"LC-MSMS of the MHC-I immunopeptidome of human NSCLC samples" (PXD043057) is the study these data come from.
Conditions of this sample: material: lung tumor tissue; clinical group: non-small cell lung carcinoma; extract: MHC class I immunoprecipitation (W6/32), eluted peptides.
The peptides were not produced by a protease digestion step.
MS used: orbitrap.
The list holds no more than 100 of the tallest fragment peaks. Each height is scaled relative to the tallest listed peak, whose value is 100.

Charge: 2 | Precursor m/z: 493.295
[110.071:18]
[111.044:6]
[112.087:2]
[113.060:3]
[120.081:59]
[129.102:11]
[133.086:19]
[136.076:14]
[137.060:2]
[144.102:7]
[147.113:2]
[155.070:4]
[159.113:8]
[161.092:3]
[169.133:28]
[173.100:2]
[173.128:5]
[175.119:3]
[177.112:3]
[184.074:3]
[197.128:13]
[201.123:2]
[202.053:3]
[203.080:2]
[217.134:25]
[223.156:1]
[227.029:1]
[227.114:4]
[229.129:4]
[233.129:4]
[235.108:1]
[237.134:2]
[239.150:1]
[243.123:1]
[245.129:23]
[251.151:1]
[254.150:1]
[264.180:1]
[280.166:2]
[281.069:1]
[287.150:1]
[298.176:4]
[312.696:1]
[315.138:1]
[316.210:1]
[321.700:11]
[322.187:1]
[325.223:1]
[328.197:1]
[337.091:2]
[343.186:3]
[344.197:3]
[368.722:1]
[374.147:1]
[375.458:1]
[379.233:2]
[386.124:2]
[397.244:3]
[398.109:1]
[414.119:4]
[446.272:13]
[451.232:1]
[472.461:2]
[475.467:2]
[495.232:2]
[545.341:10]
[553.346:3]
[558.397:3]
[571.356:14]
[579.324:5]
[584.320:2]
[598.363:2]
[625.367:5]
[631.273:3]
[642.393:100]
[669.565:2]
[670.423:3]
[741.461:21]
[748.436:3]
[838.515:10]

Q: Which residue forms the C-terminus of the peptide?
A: A (alanine).

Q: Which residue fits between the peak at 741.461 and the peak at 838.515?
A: Between the peaks lies a gap of 97.054, matching proline (P), for which the residue mass is 97.053.

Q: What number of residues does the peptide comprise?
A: 9 residues long.

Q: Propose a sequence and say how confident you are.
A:
1. FPVPVTVRA	99%

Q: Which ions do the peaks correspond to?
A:
imm. R-NH3 112.087
imm. F 120.081
int. PV-CO 169.133
int. VT-CO 173.128
int. PV 197.128
int. VT 201.123
a2 217.134
y2-NH3 229.129
b2 245.129
int. PVT-H2O 280.166
int. PVT 298.176
y6-H2O++ 312.696
y6++ 321.700
y3-NH3 328.197
b3 344.197
int. VPVT 397.244
y4 446.272
y5 545.341
int. PVTVR 553.346
y6-NH3 625.367
y6 642.393
y7 741.461
y8 838.515

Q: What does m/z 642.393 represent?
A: The identity of the m/z 642.393 peak is y6: the last 6 residues (PVTVRA), charge 1+.